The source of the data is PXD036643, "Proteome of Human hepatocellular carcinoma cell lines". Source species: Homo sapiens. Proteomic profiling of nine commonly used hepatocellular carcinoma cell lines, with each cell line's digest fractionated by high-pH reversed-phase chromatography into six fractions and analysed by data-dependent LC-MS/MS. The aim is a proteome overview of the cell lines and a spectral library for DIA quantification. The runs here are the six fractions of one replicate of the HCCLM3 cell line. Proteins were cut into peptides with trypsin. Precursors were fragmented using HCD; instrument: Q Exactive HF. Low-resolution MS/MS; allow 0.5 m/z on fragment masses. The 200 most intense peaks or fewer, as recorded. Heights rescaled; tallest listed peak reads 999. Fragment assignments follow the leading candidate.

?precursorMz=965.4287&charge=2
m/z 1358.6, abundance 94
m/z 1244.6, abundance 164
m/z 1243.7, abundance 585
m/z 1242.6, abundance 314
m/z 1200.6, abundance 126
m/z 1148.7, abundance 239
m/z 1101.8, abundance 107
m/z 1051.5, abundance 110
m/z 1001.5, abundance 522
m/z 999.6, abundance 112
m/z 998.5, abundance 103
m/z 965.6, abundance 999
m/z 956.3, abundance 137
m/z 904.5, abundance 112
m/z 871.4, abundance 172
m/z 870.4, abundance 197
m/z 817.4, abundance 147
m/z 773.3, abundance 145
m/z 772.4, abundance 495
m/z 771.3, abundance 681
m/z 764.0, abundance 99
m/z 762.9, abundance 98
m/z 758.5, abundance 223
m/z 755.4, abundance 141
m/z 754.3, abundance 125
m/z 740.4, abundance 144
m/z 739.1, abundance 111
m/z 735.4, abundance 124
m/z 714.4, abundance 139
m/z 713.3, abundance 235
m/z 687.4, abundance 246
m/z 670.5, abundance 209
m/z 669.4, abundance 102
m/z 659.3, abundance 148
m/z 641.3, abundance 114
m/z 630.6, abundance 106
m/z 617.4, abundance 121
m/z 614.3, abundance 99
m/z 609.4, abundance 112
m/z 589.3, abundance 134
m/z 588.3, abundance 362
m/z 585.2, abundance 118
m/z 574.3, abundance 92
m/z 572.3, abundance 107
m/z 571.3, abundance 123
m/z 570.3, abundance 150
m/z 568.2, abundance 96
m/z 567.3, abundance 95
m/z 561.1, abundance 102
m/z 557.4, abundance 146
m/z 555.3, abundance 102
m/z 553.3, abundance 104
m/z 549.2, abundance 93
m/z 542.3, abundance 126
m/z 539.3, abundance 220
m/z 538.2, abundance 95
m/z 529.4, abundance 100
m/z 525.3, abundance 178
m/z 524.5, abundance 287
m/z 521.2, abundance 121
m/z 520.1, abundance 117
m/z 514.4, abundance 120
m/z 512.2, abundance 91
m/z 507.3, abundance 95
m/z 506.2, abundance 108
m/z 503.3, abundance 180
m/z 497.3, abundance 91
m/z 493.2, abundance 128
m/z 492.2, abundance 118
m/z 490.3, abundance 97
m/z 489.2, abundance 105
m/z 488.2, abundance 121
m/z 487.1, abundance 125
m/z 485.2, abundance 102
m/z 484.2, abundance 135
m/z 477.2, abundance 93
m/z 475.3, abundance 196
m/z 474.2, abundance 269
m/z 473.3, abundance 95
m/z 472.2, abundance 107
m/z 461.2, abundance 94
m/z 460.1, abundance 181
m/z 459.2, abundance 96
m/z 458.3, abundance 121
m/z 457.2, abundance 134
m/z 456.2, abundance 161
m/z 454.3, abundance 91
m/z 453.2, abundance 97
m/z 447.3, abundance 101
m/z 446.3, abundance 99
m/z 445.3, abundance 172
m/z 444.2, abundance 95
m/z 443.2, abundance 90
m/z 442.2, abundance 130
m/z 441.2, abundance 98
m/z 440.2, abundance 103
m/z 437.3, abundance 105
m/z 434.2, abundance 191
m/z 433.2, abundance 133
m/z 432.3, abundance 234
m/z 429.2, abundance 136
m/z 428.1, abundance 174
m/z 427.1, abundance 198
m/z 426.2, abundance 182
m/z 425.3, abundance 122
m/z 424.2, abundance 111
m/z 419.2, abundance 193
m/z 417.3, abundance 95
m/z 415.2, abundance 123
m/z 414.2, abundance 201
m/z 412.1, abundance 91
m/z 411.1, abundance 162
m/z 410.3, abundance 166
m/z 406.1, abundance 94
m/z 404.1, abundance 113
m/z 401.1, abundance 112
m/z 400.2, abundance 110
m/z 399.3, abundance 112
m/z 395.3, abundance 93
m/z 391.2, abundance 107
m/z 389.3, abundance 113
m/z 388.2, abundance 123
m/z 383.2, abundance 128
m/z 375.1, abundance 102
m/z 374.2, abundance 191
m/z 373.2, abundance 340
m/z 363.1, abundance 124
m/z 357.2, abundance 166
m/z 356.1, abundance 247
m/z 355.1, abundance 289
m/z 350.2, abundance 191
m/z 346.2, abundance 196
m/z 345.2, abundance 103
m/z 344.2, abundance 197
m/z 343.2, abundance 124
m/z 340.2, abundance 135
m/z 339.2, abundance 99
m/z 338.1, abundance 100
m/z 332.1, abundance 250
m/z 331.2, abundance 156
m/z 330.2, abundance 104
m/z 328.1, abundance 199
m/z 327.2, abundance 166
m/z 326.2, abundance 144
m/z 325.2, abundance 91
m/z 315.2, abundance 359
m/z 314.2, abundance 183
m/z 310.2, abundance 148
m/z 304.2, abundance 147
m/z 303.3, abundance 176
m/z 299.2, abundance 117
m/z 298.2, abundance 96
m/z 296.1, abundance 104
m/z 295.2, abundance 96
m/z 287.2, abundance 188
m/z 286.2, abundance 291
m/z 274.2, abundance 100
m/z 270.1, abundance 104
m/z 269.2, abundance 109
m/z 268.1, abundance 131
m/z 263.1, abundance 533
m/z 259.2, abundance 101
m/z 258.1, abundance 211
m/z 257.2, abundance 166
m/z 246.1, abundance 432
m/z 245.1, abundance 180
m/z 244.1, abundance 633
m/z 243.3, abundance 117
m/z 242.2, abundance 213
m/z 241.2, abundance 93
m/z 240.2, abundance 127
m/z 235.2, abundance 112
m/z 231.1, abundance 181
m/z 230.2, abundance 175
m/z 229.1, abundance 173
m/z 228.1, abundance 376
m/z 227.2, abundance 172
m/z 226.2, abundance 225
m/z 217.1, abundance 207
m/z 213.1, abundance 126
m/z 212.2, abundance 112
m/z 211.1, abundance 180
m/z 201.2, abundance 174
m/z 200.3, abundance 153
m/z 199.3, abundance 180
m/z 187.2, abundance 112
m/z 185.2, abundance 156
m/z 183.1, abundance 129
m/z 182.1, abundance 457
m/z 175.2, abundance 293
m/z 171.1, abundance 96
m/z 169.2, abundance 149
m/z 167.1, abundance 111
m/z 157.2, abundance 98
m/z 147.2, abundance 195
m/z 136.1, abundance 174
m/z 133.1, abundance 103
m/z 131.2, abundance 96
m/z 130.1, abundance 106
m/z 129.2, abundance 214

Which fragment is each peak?
147.2 [y1+ +K] | 244.1 [y2+ +P] | 315.2 [y3+ +A] | 414.2 [y4+ +V] | 542.3 [y5+ +Q] | 670.5 [y7+ +GA] | 904.5 [y9+ +SF] | 1001.5 [y10+ +P] | 1148.7 [y11+ +F] | 263.1 [b2+ +DM[+15.9949]] | 350.2 [b3+ +S] | 129.2 [y1-H2O+] | 226.2 [y2-H2O+] | 332.1 [b3-H2O+] | 506.2 [b5-H2O+]

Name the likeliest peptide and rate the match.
{"DM[+15.9949]SSSEEFPSFGAQVAPK": 0.99}

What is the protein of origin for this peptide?
Vigilin (HDLBP, Q00341), residues 1243 to 1260.